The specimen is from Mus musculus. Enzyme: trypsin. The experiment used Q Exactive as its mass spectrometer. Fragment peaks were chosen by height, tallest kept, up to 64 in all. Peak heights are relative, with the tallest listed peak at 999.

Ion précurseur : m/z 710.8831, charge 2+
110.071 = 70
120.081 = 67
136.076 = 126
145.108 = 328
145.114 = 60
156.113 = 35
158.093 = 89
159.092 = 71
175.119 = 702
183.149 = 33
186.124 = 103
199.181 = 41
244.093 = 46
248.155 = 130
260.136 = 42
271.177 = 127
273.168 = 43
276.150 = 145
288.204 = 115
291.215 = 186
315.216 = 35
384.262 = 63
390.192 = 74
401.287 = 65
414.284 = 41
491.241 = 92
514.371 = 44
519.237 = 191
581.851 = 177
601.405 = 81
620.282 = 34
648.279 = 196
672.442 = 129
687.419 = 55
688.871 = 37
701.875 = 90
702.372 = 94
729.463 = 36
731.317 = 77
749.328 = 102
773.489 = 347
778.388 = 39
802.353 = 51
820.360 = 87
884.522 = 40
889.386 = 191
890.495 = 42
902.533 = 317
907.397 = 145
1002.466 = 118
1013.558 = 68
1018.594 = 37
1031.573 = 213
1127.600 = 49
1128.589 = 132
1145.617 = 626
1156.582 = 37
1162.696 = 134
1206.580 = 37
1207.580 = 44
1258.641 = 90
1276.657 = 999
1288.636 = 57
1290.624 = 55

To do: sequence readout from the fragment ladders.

Precursor record: m/z 710.8831 | charge 2+ | neutral mass 1419.752 Da.

Series: y; read from: C-terminus; start: water plus a proton (19.018):
y1 175.119: +156.101 = R
y2 288.204: +113.085 = L/I
y3 401.287: +113.083 = L/I
y4 514.371: +113.084 = L/I
y5 601.405: +87.034 = S
y6 672.442: +71.037 = A
y7 773.489: +101.047 = T
y8 902.533: +129.044 = E
y9 1031.573: +129.040 = E
y10 1145.617: +114.044 = N
What is left from the last y ion to MH+: 275.14 = M with the terminal +144.10

b ions read from the N-terminal end; the starting point is a proton (1.007):
b1 276.150: +275.143 = M with the terminal +144.10
b2 390.192: +114.042 = N
b3 519.237: +129.045 = E
b4 648.279: +129.042 = E
b5 749.328: +101.049 = T
b6 820.360: +71.032 = A
b7 907.397: +87.037 = S

Match = (itraq4)-MNEETASLLLR, mass (calc.) = 1419.751 Da. The steps do not tell L from I, so the letters chosen there are not shown by the ladders.

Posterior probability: 99%
Annotation:
* 145.108 = intact tag
* 158.093 = y1-NH3
* 175.119 = y1
* 244.093 = internal NE
* 248.155 = a1
* 271.177 = y2-NH3
* 276.150 = b1
* 288.204 = y2
* 384.262 = y3-NH3
* 390.192 = b2
* 401.287 = y3
* 491.241 = a3
* 514.371 = y4
* 519.237 = b3
* 601.405 = y5
* 620.282 = a4
* 648.279 = b4
* 672.442 = y6
* 701.875 = precursor-H2O²⁺
* 702.372 = precursor-NH3²⁺
* 731.317 = b5-H2O
* 749.328 = b5
* 773.489 = y7
* 802.353 = b6-H2O
* 820.360 = b6
* 884.522 = y8-H2O
* 889.386 = b7-H2O
* 902.533 = y8
* 907.397 = b7
* 1002.466 = b8-H2O
* 1013.558 = y9-H2O
* 1031.573 = y9
* 1127.600 = y10-H2O
* 1128.589 = y10-NH3
* 1145.617 = y10